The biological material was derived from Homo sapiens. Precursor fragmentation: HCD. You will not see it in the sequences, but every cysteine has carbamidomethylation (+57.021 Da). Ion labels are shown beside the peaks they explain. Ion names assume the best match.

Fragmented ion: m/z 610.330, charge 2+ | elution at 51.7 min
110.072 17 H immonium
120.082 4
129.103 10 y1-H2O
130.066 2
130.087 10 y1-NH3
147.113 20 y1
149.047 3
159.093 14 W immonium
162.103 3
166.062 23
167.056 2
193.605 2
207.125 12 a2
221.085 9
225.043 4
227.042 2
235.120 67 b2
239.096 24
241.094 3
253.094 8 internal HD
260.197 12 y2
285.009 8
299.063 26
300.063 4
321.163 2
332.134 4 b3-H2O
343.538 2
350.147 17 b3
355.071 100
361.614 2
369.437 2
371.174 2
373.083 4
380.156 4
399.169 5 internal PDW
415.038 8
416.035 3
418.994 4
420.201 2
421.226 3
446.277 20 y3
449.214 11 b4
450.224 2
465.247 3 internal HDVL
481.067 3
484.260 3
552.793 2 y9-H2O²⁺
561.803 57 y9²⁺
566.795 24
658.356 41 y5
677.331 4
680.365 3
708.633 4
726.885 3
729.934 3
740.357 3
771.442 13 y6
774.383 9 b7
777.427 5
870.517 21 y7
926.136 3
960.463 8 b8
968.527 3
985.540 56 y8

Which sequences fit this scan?
PHDVLPDWLK
Conf.: very high

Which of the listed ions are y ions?
y1, y2, y3, y5, y6, y7, y8 and y9.

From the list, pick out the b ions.
b2, b3, b4, b7 and b8.

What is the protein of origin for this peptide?
Adiponectin receptor protein 2 (ADIPOR2, Q86V24), residues 107 to 116.